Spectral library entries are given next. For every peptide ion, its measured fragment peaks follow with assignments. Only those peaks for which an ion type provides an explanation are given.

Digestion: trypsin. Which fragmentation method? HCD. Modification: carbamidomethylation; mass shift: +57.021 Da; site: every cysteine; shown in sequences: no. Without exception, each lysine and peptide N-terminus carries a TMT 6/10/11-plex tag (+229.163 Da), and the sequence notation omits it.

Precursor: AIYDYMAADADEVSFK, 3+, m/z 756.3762
120.08 14 imm. F
136.07 39 imm. Y
143.08 5 int AA
159.08 8 int AD-CO
187.07 12 int AD
230.17 26 cleaved tag
245.08 10 int DE
258.11 11 int AAD
301.21 10 b1
302.10 6 int DAD
373.13 4 int ADAD
376.27 35 y1
414.29 15 b2
523.34 26 y2
577.35 7 b3
610.37 65 y3
692.38 96 b4
709.44 21 y4
820.47 4 y5-H2O
827.44 8 a5
838.48 7 y5
855.44 100 b5
953.51 8 y6
958.48 5 a6
986.48 35 b6
1024.54 3 y7
1057.51 16 b7
1128.55 4 b8
1243.57 7 b9
Posterior probability: 0.99